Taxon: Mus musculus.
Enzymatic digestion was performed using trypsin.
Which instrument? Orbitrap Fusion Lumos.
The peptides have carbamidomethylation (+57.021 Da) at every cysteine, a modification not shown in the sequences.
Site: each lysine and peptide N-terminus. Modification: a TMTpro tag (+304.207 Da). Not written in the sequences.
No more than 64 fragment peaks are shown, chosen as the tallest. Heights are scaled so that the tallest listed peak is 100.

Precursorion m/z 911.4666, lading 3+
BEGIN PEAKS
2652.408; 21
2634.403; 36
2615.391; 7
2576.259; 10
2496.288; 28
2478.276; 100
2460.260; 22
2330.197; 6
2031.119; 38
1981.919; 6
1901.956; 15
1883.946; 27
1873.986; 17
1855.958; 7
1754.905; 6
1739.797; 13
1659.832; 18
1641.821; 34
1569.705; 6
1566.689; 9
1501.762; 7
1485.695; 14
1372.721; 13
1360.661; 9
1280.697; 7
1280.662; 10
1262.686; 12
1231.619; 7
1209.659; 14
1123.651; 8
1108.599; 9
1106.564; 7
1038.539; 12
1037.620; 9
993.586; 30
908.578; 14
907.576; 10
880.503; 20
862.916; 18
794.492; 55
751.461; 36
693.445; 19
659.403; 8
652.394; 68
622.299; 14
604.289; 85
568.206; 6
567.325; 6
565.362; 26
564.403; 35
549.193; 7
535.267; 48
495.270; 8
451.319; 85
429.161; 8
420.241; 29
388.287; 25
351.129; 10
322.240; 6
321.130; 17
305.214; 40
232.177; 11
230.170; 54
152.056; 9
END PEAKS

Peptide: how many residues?
15 amino acid residues.

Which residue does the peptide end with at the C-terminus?
Lysine, symbol K.

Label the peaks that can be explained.
- y1, 451.32
- y2, 565.36
- y3, 652.39
- y4, 751.46
- y5, 880.50
- y6, 993.59
- y8, 1209.66
- y9, 1372.72
- y10, 1501.76
- y12, 2031.12
- b1, 420.24
- b2, 535.27
- b5, 1231.62
- b6, 1360.66
- b9, 1739.80
- b11, 1981.92
- b3-H3PO4, 604.29
- b5-H3PO4^2, 567.33
- b6-H3PO4, 1262.69
- b9-H3PO4, 1641.82
- b10-H3PO4, 1754.91
- b11-H3PO4, 1883.95
- PKE internal, 659.40
- PKEYTD internal, 1038.54
- tag ion, 305.21

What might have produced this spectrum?
DDS(ph)PKEYTDLEVSNK, 0.99

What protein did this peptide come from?
Reticulon-4 (Rtn4, Q99P72), residues 855 to 869.

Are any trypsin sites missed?
1: after K5.

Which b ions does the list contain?
b1, b2, b5, b6, b9 and b11.